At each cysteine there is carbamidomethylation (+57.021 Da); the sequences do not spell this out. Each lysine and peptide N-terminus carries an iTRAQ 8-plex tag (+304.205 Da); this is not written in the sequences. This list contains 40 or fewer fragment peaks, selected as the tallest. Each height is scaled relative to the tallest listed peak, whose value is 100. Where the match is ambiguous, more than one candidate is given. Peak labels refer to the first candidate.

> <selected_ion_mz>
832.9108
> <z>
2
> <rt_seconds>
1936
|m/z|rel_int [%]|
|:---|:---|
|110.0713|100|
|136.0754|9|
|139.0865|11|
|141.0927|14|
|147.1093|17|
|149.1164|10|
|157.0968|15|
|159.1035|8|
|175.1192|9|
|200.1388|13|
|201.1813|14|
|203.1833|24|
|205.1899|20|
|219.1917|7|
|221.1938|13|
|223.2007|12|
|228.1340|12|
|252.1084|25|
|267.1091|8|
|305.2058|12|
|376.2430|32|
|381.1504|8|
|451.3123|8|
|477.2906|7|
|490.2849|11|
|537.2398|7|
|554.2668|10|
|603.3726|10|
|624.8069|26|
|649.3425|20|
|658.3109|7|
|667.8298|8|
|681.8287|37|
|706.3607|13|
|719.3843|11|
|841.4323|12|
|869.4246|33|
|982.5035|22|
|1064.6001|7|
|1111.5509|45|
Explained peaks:
- 554.2668: y5
- 376.2430: b1
- 477.2906: b2
- 649.3425: b4
- 706.3607: b5
- 869.4246: b6
- 982.5035: b7
- 1111.5509: b8
- 624.8069: b9(2+)
- 681.8287: b10(2+)
- 537.2398: y5-NH3
- 841.4323: a6
- 200.1388: internal NL-CO
- 228.1340: internal NL
- 252.1084: internal HN
- 267.1091: internal EH
- 381.1504: internal EHN
- 110.0713: imm(H)
- 136.0754: imm(Y)
Putative peptide: ATGDGYLEHNLGN
Posterior probability: 0.99
Error: -2.3 ppm; Explained intensity: 64%; Cleavages seen: 9 of 12; Source protein: Protein containing Polysaccharide lyase family 8, central (C7M84_023750, A0A423U2Y7); Measured neutral mass: 1663.807 Da; Residues whose order the peaks leave open: G3-D4, L11-N13

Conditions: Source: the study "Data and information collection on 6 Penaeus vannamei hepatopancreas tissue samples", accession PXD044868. Species of origin: Penaeus vannamei. The sample: material: hepatopancreas; treatment: white spot syndrome virus infection; time: 12 h post infection. Digest: trypsin. MS instrument: Q Exactive HF.